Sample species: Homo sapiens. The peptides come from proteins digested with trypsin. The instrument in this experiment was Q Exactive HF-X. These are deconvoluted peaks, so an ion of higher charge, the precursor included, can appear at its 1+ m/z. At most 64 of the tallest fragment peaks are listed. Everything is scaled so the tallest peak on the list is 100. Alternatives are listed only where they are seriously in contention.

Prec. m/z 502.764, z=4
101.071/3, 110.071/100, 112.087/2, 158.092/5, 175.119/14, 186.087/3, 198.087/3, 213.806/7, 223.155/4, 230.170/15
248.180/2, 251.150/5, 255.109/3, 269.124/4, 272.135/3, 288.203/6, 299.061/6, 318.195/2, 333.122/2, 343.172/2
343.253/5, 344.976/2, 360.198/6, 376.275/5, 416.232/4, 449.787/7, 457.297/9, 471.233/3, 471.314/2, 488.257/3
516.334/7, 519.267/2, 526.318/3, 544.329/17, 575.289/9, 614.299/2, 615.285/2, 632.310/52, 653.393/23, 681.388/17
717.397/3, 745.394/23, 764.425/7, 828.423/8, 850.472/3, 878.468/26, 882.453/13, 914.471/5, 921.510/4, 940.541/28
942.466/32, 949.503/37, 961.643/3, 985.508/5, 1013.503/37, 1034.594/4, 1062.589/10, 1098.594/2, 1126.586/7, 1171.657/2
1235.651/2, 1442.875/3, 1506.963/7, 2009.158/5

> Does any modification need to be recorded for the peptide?
Yes, as follows: a TMT 6/10/11-plex tag on the N-terminus and oxidation on M5.

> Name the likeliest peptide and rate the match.
[TMT6plex]-LNSHM[Oxidation]NALHLGSQANR [high]

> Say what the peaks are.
[(101.071, "imm Q"), (110.071, "imm H"), (112.087, "imm R-NH3"), (158.092, "y1-NH3"), (175.119, "y1"), (186.087, "int(NA)"), (223.155, "int(LH-CO)"), (230.170, "cleaved tag"), (251.150, "int(LH)"), (272.135, "y2-NH3"), (333.122, "int(M[Oxidation]NA)"), (343.172, "y3-NH3"), (343.253, "b1"), (360.198, "y3"), (457.297, "b2"), (471.233, "y4-NH3"), (488.257, "y4"), (516.334, "a3"), (526.318, "b3-H2O"), (544.329, "b3"), (575.289, "y5"), (614.299, "y6-H2O"), (615.285, "y6-NH3"), (632.310, "y6"), (653.393, "a4"), (681.388, "b4"), (745.394, "y7"), (764.425, "b5-CH4SO"), (828.423, "b5"), (878.468, "b6-CH4SO"), (882.453, "y8"), (914.471, "a6"), (942.466, "b6"), (949.503, "b7-CH4SO"), (985.508, "a7"), (1013.503, "b7"), (1062.589, "b8-CH4SO"), (1098.594, "a8"), (1126.586, "b8")]

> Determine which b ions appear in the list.
b1, b2, b3, b4, b5, b6, b7 and b8.

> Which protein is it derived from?
Glucose-6-phosphate 1-dehydrogenase (G6PD, P11413), residues 121 to 136.